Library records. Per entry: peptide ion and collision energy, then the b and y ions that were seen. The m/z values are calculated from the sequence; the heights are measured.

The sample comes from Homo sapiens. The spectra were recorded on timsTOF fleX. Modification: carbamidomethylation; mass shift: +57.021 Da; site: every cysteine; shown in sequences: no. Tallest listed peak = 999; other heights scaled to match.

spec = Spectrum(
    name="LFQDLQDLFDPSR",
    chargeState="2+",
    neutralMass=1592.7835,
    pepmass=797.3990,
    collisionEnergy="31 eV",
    mz_values=[359.204,389.218,474.231,504.245,617.329,621.299,745.388,849.410,860.415,973.499,977.469,1205.580,1235.594],
    intensity_values=[357,523,809,274,999,107,690,357,559,928,119,119,250],
    ion=["y3","b3","y4","b4","b5","y5","b6","y7","b7","b8","y8","y10","b10"]
)

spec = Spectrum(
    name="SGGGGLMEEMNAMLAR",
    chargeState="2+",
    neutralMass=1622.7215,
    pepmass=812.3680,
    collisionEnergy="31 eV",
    mz_values=[316.125,429.209,490.281,560.250,561.318,675.361,689.292,806.401,935.444,949.375,1064.486,1195.527],
    intensity_values=[999,599,619,819,539,490,509,649,110,539,350,519],
    ion=["b5","b6","y4","b7","y5","y6","b8","y7","y8","b10","y9","y10"]
)

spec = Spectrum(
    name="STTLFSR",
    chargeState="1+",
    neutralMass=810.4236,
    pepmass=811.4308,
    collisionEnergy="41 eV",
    mz_values=[290.135,403.219,409.219,522.303,550.287],
    intensity_values=[421,549,535,635,999],
    ion=["b3","b4","y3","y4","b5"]
)

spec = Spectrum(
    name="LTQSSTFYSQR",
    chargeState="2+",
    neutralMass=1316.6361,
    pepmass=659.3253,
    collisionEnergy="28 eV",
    mz_values=[343.198,390.210,430.230,618.309,700.341,765.378,888.421,928.441,975.453,1103.512],
    intensity_values=[464,999,696,494,969,424,404,242,353,575],
    ion=["b3","y3","b4","b6","y5","b7","y7","b8","y8","y9"]
)

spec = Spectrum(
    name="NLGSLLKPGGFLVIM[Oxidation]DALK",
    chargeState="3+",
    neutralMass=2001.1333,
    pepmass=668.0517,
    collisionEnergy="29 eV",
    mz_values=[403.228,593.296,599.353,702.900,706.380,759.442,805.449,815.984,871.979,888.010,918.533,944.552,1084.615,1276.697],
    intensity_values=[414,204,927,624,500,611,177,565,368,999,401,381,158,223],
    ion=["y7^2","y5","b12^2","y13^2","y6","y14^2","y7","y15^2","b17^2","y17^2","y8","y18^2","b11","y12"]
)

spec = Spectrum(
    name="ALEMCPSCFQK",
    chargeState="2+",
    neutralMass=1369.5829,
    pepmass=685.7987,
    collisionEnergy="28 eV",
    mz_values=[275.171,314.171,422.240,445.212,582.270,605.242,669.302,702.295,766.355,789.327,926.386,949.358,1057.426,1096.426,1186.469],
    intensity_values=[493,386,466,360,546,386,440,420,999,127,393,333,533,500,400],
    ion=["y2","b3","y3","b4","y4","b5","y5","b6","y6","b7","y7","b8","y8","b9","y9"]
)